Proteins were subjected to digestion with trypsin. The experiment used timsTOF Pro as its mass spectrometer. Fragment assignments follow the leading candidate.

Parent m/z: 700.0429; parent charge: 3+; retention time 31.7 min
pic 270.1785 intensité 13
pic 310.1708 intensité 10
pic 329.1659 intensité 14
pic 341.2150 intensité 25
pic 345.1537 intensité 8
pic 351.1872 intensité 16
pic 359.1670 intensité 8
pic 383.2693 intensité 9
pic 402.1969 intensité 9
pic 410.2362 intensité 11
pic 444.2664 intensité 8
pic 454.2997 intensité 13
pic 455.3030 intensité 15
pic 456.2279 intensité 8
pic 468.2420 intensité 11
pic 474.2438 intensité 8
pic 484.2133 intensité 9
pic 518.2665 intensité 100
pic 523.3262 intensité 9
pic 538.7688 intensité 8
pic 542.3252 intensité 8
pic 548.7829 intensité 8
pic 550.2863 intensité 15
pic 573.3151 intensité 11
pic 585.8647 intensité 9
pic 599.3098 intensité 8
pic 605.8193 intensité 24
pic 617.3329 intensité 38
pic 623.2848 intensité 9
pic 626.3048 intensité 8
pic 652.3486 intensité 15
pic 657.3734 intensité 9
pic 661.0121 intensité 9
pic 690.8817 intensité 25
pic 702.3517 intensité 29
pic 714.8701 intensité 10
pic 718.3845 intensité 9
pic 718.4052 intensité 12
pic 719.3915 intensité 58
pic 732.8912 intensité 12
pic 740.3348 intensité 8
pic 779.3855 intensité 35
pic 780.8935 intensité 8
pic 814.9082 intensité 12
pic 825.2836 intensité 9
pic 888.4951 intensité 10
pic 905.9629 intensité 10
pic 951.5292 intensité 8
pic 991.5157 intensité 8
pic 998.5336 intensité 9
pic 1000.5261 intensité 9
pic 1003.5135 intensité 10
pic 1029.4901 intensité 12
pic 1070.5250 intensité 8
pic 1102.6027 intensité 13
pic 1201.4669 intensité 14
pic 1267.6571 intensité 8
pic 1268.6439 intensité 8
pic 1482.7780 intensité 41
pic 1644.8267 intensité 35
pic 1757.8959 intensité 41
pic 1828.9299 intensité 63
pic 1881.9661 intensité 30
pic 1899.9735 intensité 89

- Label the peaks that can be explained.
  - y5, 518.2665
- y6, 617.3329
- y7, 718.3845
- y9, 888.4951
- y10, 1003.5135
- y11, 1102.6027
- y15^2, 779.3855
- y16, 1644.8267
- y17, 1757.8959
- y18, 1828.9299
- y19, 1899.9735
- b3, 270.1785
- b4, 341.2150
- b5, 454.2997
- b12^2, 605.8193
- b13, 1267.6571
- b14^2, 690.8817
- y7-17^2, 351.1872
- y18-18^2, 905.9629
- y19-18, 1881.9661
- y20-17^2, 991.5157
- b6-18, 523.3262
- b15-17^2, 732.8912

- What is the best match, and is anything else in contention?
  1. VVAALSPDKDVDGLTVTNAGR (prob. 99%)

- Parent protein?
  Bifunctional protein FolD (folD, B8H4A3), residues 111 to 131.